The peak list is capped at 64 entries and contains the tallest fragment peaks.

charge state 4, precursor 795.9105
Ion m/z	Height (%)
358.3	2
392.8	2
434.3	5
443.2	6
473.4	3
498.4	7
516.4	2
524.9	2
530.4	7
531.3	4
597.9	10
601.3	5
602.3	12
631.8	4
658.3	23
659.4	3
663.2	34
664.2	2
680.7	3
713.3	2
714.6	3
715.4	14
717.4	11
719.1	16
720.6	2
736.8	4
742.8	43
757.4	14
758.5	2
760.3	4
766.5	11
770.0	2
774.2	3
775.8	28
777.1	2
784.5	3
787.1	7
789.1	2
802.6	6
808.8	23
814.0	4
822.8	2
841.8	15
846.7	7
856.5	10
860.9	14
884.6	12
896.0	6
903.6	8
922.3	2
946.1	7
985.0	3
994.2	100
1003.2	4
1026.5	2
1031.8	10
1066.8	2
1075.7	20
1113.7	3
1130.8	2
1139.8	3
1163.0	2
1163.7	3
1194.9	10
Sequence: unidentified

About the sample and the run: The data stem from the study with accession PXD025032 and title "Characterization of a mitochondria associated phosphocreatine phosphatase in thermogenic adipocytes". This sample is of Mus musculus origin. The protease used was trypsin. Spectra from Orbitrap Fusion Lumos, fragmentation method CID. MS2 resolution: low (0.5 m/z tolerance).